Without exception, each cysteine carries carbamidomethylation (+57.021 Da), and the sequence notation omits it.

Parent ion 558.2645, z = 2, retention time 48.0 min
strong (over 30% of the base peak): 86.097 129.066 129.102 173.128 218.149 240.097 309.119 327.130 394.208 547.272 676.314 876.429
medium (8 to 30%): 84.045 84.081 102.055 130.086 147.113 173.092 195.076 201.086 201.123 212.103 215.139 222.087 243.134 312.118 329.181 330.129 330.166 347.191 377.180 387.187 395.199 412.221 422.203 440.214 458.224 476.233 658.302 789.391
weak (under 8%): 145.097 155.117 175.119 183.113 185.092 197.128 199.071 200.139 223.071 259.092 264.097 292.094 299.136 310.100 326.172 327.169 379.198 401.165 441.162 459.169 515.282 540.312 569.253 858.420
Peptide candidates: {"[Gln->pyro-Glu]-QQSLEAEEAK": 0.99}
Monoisotopic mass: 1114.5142 Da
Matched intensity: 83%
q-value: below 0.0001
What each peak is: y5 (547.272), y6 (676.314), imm L/I (86.097), b3 (327.130), b2 (240.097), y2 (218.149), y1-H2O (129.102), b3-H2O (309.119), y8 (876.429), y6-H2O (658.302), internal LE-CO (215.139), y3 (347.191), a1 (84.045), y4 (476.233), a2 (212.103), y3-H2O (329.181), y2-NH3 (201.123), y1 (147.113), internal EAE (330.129), y7 (789.391), imm K-NH3 (84.081), b4-H2O (422.203), internal EA (201.086), a4 (412.221), y1-NH3 (130.086), b4 (440.214), internal LE (243.134), internal EA-CO (173.092), b2-H2O (222.087), imm E (102.055), y4-H2O (458.224), y7 2+ (395.199), internal EAE-H2O (312.118), y3-NH3 (330.166), internal EE (259.092), y2-H2O (200.139), a3 (299.136), b3-NH3 (310.100), b2-NH3 (223.071), internal AEEA (401.165), y8-H2O (858.420), b5 (569.253), internal EAEE (459.169)

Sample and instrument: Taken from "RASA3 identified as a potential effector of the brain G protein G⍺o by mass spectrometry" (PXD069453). The biological material was derived from Mus musculus. Conditions of this sample: material: whole brain lysate immunoprecipitate; treatment: anti-Gαo IP, GTPγS; dose: 100 µM nucleotide; extract: gel plug in-gel tryptic digest. Digestion of the proteins employed trypsin. The measurements were made on Q Exactive Plus.